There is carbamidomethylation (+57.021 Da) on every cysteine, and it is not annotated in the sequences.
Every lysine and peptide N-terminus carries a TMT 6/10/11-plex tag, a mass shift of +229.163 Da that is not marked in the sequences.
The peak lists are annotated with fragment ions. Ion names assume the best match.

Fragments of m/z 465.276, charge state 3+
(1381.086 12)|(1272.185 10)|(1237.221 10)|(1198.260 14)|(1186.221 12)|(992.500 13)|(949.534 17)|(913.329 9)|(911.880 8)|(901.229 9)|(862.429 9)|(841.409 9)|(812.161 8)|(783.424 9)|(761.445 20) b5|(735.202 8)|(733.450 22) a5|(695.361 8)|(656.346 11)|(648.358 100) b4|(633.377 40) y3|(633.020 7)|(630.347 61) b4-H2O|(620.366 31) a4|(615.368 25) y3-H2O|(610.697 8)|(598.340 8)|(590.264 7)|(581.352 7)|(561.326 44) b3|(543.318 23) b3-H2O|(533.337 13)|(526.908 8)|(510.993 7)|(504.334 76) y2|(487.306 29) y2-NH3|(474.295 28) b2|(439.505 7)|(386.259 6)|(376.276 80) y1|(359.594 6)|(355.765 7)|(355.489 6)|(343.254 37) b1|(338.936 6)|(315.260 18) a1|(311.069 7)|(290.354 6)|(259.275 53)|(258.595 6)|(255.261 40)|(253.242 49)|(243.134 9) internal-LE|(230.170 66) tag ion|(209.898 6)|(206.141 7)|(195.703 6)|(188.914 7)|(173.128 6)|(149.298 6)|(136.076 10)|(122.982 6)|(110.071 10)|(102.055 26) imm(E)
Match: IMSSLEQK
Est. probability: 99%
Mods: only the fixed ones | Formula: C55[13C]8H110N12[15N]2O18S | Matched intensity: 59% | Bond coverage: 7 of 7 | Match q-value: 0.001 | Observed mass: 1392.806 Da

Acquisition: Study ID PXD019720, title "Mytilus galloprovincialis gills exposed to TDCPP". Species of origin: Mytilus galloprovincialis. Sample details: run type: fraction series; material: gills; mixed conditions: control, solvent control (acetone) and TDCPP 10 µg/L at 7 and 28 days; extract: high pH reversed-phase peptide fraction; fraction: fraction 6. The protease used was trypsin. Spectra from LTQ Orbitrap Elite.